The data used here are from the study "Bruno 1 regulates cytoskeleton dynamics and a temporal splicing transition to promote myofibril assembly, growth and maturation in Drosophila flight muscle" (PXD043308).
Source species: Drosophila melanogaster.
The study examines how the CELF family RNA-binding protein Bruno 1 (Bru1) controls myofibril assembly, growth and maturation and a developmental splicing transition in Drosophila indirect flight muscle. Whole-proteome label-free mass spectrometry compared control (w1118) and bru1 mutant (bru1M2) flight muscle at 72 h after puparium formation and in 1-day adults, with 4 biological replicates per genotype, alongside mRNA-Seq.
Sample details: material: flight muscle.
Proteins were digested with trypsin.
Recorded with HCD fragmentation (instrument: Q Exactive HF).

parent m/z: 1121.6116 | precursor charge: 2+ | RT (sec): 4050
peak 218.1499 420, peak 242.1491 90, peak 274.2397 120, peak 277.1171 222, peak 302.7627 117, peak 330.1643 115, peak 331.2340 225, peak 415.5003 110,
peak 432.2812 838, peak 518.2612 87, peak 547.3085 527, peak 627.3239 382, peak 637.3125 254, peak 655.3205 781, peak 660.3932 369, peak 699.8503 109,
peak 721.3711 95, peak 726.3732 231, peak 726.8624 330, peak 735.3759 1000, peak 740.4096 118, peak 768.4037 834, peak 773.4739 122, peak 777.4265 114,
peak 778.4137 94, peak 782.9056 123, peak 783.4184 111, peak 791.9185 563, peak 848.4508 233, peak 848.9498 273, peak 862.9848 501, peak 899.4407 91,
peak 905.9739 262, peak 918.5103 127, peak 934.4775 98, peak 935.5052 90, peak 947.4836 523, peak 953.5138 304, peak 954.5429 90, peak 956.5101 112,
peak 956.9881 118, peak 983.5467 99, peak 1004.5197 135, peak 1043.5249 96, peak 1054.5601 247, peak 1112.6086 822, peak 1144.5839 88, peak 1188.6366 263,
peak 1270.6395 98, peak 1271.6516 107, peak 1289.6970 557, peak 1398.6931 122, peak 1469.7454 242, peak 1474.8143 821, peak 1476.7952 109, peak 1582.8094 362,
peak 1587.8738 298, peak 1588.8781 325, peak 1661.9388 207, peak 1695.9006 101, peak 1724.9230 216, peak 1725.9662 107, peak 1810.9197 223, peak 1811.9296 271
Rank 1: EFLQHIK(cam)TSEQALLDTIAK
Match confidence: highly likely, 90%
Molecular formula: C100H164N26O32 | Theoretical neutral mass: 2241.2005 Da | Explained intensity: 90% | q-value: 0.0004 | Organism: Drosophila melanogaster | Measured neutral mass: 2241.209 Da | Residues the ladder does not order: E1-F2, L3-Q4, S9-E10, A18-K19
Peak assignments:
218.1499 → y2
242.1491 → int. LQ
277.1171 → b2
330.1643 → int. LDT
331.2340 → y3
432.2812 → y4
518.2612 → b4
547.3085 → y5
627.3239 → b10-NH3++
637.3125 → b5-H2O
655.3205 → b5
660.3932 → y6
699.8503 → b11++
726.3732 → b12-H2O++
726.8624 → b12-NH3++
735.3759 → b12++
740.4096 → a6
768.4037 → b6
773.4739 → y7
782.9056 → b13-H2O++
791.9185 → b13++
848.4508 → b14++
848.9498 → b14++ 13C
862.9848 → y15++
905.9739 → b15++
918.5103 → y16-NH3++
935.5052 → b7-H2O
947.4836 → b16-H2O++
953.5138 → b7
954.5429 → y9-H2O
956.5101 → b16++
983.5467 → y17++
1004.5197 → b17-NH3++
1054.5601 → b8
1112.6086 → precursor-H2O++
1188.6366 → y11
1270.6395 → b10
1271.6516 → b10 13C
1289.6970 → y12
1398.6931 → b11
1469.7454 → b12
1474.8143 → y13
1582.8094 → b13
1587.8738 → y14
1588.8781 → y14 13C
1695.9006 → b14
1724.9230 → y15
1810.9197 → b15
1811.9296 → b15 13C